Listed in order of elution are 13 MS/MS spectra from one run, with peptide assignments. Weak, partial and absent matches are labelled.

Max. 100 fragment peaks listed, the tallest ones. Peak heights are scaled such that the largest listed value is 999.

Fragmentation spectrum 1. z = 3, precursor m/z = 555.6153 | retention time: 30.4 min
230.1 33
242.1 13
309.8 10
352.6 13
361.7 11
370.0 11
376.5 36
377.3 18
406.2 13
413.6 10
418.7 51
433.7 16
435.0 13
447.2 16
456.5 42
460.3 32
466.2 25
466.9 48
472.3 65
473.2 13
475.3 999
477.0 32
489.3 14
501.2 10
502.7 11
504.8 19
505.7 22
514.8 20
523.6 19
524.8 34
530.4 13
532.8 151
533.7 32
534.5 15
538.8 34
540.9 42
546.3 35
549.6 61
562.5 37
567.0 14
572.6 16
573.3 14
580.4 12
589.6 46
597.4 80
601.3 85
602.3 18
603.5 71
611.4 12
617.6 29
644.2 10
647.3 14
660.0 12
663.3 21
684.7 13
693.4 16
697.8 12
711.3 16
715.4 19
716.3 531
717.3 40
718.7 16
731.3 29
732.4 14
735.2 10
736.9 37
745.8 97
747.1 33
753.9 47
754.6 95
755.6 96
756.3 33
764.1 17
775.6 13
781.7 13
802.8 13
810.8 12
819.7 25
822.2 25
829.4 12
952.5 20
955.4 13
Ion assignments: [(460.3, "y4"), (418.7, "y7^2"), (475.3, "y8^2"), (532.8, "y9^2"), (597.4, "y10^2"), (472.3, "b2"), (601.3, "b3"), (716.3, "b4"), (603.5, "b8^2"), (745.8, "b11^2"), (473.2, "b2 13C"), (602.3, "b3 13C"), (717.3, "b4 13C")]
Top hit: (+229.16)-LEEDLPQEPTSR + a sodium ion in place of a proton (+21.982 Da) (site open), probability 0.90

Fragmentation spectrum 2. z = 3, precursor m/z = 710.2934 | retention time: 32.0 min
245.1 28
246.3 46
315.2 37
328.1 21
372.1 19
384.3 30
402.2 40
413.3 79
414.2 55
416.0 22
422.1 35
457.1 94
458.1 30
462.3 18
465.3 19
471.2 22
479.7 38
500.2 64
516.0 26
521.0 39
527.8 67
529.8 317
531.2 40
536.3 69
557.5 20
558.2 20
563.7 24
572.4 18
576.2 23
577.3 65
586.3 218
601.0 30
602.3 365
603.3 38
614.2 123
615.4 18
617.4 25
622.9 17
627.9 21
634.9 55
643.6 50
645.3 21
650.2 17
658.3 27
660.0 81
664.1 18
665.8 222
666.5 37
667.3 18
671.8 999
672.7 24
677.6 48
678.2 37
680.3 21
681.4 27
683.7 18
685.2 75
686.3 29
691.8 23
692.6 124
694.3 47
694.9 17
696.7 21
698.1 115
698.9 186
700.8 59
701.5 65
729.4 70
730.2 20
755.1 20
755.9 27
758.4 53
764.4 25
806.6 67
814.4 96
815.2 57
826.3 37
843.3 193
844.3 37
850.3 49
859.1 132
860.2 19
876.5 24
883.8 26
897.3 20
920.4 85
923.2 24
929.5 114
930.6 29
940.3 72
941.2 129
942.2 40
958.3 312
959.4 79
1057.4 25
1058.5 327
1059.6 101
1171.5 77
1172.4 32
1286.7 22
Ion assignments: [(500.2, "y4"), (614.2, "y5"), (729.4, "y6"), (843.3, "y7"), (958.3, "y8"), (479.7, "y8^2"), (536.3, "y9^2"), (658.3, "y11^2"), (764.4, "y13^2"), (531.2, "b2"), (602.3, "b3"), (814.4, "b5"), (929.5, "b6"), (1058.5, "b7"), (529.8, "b7^2"), (1171.5, "b8"), (586.3, "b8^2"), (1286.7, "b9"), (859.1, "b13^2"), (315.2, "y3-H3PO4"), (402.2, "y4-H3PO4"), (941.2, "y8-NH3"), (603.3, "b3 13C"), (730.2, "y6 13C"), (844.3, "y7 13C"), (930.6, "b6 13C"), (942.2, "y8-NH3 13C"), (959.4, "y8 13C"), (1059.6, "b7 13C"), (1172.4, "b8 13C")]
Top hit: (+229.16)-WDAPDDELDNDNSS(+79.97)AR, probability 0.85; (+229.16)-WDAPDDELDNDNS(+79.97)SAR, probability 0.10
Same sequence; the site is what is uncertain.

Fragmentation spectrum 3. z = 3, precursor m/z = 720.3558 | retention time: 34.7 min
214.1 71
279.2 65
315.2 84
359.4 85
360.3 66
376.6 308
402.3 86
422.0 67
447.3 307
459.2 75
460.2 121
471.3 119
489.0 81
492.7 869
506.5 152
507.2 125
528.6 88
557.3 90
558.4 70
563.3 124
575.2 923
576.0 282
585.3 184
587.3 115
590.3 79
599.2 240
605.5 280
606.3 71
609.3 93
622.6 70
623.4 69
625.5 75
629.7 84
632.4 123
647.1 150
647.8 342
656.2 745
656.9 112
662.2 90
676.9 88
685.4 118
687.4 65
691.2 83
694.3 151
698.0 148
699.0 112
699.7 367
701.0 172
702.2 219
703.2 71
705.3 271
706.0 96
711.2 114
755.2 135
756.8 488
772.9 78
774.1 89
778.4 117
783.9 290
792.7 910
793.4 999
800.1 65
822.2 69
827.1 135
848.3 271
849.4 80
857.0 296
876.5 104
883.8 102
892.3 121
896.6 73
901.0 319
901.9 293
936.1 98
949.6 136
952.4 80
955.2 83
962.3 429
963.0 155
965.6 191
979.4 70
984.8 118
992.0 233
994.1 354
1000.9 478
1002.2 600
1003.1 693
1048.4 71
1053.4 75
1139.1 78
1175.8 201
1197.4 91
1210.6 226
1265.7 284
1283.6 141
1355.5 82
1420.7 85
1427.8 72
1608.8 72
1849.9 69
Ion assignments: [(447.3, "y2"), (962.3, "y7"), (1210.6, "y9"), (656.2, "y10^2"), (901.0, "y15^2"), (460.2, "b2"), (575.2, "b3"), (632.4, "b4"), (848.3, "b6"), (1197.4, "b9"), (599.2, "b9^2"), (647.8, "b10^2"), (756.8, "b12^2"), (857.0, "b14^2"), (590.3, "b9-H2O^2"), (691.2, "a5"), (557.3, "y8^2 or b3-H2O"), (792.7, "y13^2 or b13^2"), (576.0, "b3 13C"), (849.4, "b6 13C")]
Top hit: (+229.16)-ETDGSETPEPFAAEAK(+229.16) + a sodium ion in place of a proton (+21.982 Da) (site open), probability 0.90

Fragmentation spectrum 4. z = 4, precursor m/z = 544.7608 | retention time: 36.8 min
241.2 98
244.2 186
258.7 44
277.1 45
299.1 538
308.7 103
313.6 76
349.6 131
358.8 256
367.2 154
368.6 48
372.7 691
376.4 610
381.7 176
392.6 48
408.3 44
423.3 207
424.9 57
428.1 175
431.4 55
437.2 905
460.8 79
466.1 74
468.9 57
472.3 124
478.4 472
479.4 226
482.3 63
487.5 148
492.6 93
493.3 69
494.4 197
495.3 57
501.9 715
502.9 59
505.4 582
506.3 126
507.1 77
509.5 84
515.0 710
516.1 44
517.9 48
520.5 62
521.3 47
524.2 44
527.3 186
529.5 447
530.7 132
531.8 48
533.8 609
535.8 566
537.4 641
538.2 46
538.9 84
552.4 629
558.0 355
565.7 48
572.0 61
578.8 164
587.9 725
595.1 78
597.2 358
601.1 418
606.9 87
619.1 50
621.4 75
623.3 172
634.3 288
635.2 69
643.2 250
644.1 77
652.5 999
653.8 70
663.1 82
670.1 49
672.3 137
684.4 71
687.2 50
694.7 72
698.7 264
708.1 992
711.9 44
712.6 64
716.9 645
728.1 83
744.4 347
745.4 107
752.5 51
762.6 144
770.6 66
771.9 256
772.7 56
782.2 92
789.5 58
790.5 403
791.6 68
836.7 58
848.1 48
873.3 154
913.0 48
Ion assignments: nothing assigned
Top hit: no peptide assigned

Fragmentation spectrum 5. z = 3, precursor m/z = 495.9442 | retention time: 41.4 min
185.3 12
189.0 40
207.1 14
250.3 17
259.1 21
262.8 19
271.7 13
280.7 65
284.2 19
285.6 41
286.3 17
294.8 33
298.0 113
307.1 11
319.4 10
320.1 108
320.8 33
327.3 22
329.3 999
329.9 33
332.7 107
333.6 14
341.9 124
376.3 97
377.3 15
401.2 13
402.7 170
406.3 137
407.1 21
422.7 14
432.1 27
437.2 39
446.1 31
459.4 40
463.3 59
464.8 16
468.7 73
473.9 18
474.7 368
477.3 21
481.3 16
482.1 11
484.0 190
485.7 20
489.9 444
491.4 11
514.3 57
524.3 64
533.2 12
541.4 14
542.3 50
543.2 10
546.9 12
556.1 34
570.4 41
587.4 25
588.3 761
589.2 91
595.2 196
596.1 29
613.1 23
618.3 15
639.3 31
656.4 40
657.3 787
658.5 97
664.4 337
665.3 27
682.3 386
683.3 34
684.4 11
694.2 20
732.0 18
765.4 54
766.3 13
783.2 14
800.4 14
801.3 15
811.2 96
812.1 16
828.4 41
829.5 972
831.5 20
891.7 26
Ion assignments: [(376.3, "y1"), (459.4, "y2"), (280.7, "y3^2"), (657.3, "y4"), (329.3, "y4^2"), (402.7, "y5^2"), (446.1, "y6^2"), (524.3, "b2"), (595.2, "b3"), (682.3, "b4"), (341.9, "b4^2"), (514.3, "b7^2"), (542.3, "y3-H2O"), (320.1, "y4-H2O^2"), (332.7, "b4-H2O^2"), (406.3, "b5-H2O^2"), (489.9, "prec-H2O^3"), (543.2, "y3-H2O 13C"), (596.1, "b3 13C"), (658.5, "y4 13C"), (683.3, "b4 13C")]
Top hit: (+229.16)-M(+15.99)FASFPTT(-18.01)K(+229.16), probability 0.50; (+229.16)-M(+15.99)FASFPT(-18.01)TK(+229.16), probability 0.40
Same sequence; the site is what is uncertain.

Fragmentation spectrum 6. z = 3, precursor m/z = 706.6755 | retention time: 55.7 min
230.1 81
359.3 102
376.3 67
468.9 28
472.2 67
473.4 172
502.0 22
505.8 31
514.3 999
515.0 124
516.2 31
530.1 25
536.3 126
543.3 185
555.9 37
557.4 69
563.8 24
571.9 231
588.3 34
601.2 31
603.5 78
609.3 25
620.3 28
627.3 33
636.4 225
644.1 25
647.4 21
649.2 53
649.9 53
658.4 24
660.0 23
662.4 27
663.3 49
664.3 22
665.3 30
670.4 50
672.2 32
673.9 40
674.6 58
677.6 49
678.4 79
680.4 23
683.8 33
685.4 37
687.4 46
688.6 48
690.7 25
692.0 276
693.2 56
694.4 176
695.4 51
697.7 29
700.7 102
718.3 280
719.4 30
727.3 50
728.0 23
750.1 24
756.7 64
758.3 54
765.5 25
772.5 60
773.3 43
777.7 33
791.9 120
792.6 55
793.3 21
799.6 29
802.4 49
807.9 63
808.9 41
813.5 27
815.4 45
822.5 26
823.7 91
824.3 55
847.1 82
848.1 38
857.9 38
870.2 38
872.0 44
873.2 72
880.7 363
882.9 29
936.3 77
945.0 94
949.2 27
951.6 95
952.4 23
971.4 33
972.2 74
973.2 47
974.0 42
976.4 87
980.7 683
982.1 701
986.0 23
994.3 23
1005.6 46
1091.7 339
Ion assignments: [(376.3, "y1"), (536.3, "y2"), (687.4, "y3"), (514.3, "y6^2"), (571.9, "y7^2"), (636.4, "y8^2"), (823.7, "y11^2"), (880.7, "y12^2"), (359.3, "b1"), (472.2, "b2"), (718.3, "b4"), (976.4, "b6"), (1091.7, "b7"), (791.9, "b11^2"), (692.0, "y9-H2O^2"), (719.4, "b4 13C")]
Top hit: (+229.16)-ELMDEEDVLQEC(+57.02)K(+229.16) with a sodium ion in place of a proton (+21.982 Da) (unlocalised), probability 0.90

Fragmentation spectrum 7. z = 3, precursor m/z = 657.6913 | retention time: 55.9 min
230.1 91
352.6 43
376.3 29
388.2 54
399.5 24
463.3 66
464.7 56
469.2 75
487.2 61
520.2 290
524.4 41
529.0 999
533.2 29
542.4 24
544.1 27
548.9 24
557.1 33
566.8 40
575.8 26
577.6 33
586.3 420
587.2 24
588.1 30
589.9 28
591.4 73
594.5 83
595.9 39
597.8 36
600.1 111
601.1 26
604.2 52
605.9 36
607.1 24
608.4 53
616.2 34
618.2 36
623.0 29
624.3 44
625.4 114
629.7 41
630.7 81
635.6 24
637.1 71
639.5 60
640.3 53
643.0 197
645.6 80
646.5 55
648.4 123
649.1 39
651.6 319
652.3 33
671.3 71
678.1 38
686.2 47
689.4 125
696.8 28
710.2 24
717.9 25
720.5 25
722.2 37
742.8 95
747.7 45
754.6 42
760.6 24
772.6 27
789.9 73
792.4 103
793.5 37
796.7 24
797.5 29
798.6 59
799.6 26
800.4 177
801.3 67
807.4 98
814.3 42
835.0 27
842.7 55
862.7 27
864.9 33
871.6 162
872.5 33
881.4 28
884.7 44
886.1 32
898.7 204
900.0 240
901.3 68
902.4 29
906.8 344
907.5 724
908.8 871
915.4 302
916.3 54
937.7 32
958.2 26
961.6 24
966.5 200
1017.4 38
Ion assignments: [(376.3, "y1"), (463.3, "y2"), (594.5, "y3"), (906.8, "y6"), (586.3, "y8^2"), (742.8, "y11^2"), (792.4, "y12^2"), (388.2, "b2"), (487.2, "b3"), (600.1, "b4"), (671.3, "b5"), (800.4, "b6"), (625.4, "b10^2"), (689.4, "b11^2"), (651.6, "prec-H2O^3"), (601.1, "b4 13C"), (801.3, "b6 13C")]
Top hit: (+229.16)-GTVLAEDQLAQMSK(+229.16) with a sodium ion in place of a proton (+21.982 Da); the site is not settled, probability 0.90

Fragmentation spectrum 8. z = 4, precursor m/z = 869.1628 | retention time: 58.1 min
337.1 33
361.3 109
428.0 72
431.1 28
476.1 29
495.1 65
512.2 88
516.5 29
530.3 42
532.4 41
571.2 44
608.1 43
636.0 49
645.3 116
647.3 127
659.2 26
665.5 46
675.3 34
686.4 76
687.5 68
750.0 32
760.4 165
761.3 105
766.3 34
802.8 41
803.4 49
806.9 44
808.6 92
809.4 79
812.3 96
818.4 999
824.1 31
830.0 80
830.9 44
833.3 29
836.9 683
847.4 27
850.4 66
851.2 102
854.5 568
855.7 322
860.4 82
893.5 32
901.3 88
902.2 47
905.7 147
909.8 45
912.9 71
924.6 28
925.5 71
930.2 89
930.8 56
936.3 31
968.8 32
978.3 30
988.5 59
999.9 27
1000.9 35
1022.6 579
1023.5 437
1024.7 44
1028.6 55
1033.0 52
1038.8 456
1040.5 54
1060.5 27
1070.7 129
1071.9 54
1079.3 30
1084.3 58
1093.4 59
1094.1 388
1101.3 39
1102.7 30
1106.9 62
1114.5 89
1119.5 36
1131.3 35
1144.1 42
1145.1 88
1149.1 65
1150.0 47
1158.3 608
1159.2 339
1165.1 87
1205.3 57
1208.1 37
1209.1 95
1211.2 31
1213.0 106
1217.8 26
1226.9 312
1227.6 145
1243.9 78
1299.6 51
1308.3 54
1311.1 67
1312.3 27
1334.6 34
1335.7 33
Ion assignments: [(361.3, "y3"), (686.4, "y6"), (854.5, "y8"), (925.5, "y9"), (1022.6, "y10"), (912.9, "y17^2"), (1070.7, "y19^2"), (1114.5, "y20^2"), (1208.1, "y22^2"), (905.7, "y25^3"), (647.3, "b5"), (760.4, "b6"), (988.5, "b8"), (1334.6, "b12"), (901.3, "b15^2"), (1158.3, "b20^2"), (1226.9, "b21^2"), (761.3, "b6 13C"), (855.7, "y8 13C"), (1023.5, "y10 13C"), (1335.7, "b12 13C")]
Top hit: (+229.16)-ESSGGLVEASTSWEEAQGEEHPAPAPLDVSR and a sodium ion in place of a proton (+21.982 Da), position not fixed by the fragments, probability 0.90

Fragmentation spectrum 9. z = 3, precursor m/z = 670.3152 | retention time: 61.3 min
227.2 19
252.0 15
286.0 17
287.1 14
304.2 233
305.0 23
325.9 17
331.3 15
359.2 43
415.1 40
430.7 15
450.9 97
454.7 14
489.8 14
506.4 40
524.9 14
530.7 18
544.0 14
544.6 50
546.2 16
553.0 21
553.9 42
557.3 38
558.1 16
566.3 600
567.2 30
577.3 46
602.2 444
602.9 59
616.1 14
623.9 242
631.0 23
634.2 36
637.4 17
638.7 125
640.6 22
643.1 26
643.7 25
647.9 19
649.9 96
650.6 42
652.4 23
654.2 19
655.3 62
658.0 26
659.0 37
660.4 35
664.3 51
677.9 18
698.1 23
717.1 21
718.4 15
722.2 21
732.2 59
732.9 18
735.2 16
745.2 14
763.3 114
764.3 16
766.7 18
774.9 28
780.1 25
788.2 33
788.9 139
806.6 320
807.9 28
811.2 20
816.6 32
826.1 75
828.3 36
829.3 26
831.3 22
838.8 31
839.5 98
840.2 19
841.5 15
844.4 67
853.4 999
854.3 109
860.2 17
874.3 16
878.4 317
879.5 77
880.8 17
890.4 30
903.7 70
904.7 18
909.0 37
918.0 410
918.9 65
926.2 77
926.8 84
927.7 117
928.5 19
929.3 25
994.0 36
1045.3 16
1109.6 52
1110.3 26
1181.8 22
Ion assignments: [(304.2, "y2"), (806.6, "y6"), (566.3, "y9^2"), (623.9, "y10^2"), (826.1, "y14^2"), (359.2, "b1"), (506.4, "b2"), (577.3, "b3"), (763.3, "b5"), (878.4, "b6"), (602.2, "b9^2"), (788.9, "b12^2"), (853.4, "b13^2"), (918.0, "b14^2"), (649.9, "b10-H2O^2"), (764.3, "b5 13C"), (879.5, "b6 13C")]
Top hit: (+229.16)-EFAGEDTSDLFLEER plus a sodium ion in place of a proton (+21.982 Da), site not determined, probability 0.90

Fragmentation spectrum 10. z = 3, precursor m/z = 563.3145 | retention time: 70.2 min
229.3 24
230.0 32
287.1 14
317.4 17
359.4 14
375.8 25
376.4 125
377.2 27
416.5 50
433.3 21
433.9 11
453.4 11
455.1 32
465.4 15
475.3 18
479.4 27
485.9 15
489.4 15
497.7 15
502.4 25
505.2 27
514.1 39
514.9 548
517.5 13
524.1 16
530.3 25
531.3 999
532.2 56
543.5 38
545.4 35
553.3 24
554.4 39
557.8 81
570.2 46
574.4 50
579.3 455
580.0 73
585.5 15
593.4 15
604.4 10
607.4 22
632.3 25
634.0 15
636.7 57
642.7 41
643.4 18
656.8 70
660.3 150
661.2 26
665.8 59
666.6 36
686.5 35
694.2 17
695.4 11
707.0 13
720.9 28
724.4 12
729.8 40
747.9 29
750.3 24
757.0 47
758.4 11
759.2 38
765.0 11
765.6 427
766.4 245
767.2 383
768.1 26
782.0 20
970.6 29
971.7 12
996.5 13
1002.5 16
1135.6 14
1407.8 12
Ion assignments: [(376.4, "y1"), (574.4, "y3"), (514.9, "y7^2"), (579.3, "y8^2"), (686.5, "y10^2"), (531.3, "b3"), (660.3, "b4"), (759.2, "b5"), (557.8, "b8^2"), (607.4, "b9^2"), (656.8, "b10^2"), (377.2, "y1 13C"), (532.2, "b3 13C"), (661.2, "b4 13C")]
Top hit: (+229.16)-SVDEVFGEVVK(+229.16), carrying a sodium ion in place of a proton (+21.982 Da) at an undetermined site, probability 0.90

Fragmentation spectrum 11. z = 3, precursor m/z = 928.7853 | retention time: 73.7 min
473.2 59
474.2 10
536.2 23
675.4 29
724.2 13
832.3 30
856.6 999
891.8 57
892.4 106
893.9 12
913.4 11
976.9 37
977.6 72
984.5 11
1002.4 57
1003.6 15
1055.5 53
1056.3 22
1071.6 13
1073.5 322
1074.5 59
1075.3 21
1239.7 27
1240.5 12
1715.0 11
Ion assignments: [(473.2, "y2"), (675.4, "y4"), (1071.6, "y8"), (536.2, "y8^2"), (856.6, "y14^2"), (892.4, "y15^2"), (976.9, "y17^2"), (832.3, "b9"), (1002.4, "b11"), (1073.5, "b12"), (474.2, "y2 13C"), (1074.5, "b12 13C")]
Top hit: DTDDDAAGAVAAPPAIDFPAEVSDPK(+229.16), probability 0.90

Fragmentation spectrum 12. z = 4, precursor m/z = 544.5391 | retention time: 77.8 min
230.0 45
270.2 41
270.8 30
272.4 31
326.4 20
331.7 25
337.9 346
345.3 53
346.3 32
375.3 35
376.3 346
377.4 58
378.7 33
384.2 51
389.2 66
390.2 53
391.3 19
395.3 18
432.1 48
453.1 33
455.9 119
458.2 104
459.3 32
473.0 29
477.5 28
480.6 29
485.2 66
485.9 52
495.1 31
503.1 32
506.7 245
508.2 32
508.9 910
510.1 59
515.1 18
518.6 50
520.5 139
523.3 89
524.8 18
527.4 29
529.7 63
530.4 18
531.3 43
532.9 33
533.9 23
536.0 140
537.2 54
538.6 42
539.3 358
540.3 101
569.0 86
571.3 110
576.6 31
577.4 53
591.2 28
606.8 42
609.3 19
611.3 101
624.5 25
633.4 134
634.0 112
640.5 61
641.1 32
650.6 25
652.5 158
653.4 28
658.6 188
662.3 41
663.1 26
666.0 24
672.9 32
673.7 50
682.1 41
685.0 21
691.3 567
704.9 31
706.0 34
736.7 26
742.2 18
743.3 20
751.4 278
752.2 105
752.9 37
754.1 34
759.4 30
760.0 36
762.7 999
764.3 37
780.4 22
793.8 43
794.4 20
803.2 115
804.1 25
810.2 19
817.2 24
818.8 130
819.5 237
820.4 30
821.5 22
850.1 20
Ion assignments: [(376.3, "y1"), (539.3, "y2"), (652.5, "y3"), (569.0, "y7^2"), (633.4, "y8^2"), (691.3, "y9^2"), (506.7, "y10^3"), (803.2, "y11^2"), (611.3, "y13^3"), (345.3, "b1"), (458.2, "b2"), (571.3, "b3"), (658.6, "b4"), (455.9, "b6^2"), (520.5, "b7^2"), (762.7, "b11^2"), (818.8, "b12^2"), (377.4, "y1 13C"), (459.3, "b2 13C"), (653.4, "y3 13C")]
Top hit: (+229.16)-DLISHDELFSDIYK(+229.16) with a sodium ion in place of a proton (+21.982 Da) (unlocalised), probability 0.90

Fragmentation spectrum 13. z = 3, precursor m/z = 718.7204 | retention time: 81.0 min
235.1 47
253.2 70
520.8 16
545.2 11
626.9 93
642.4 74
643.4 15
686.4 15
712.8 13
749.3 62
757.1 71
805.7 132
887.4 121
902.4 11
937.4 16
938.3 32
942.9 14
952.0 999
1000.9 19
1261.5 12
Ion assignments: [(253.2, "y2"), (545.2, "y4"), (902.4, "y7"), (757.1, "y12^2"), (642.4, "b4"), (749.3, "b11^2"), (805.7, "b12^2"), (887.4, "b13^2"), (952.0, "b14^2"), (235.1, "y2-H2O"), (626.9, "b9^2 or y10-H2O^2"), (643.4, "b4 13C")]
Top hit: (+229.16)-AILDIERPDLMIYEPH, probability 0.90

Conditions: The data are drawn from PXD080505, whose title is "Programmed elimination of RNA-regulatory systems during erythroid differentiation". Species listed for the study: Homo sapiens and Mus musculus. Cleavage enzyme: trypsin. Fragmentation was carried out by CID. Expect fragment mass errors of up to 0.5 m/z.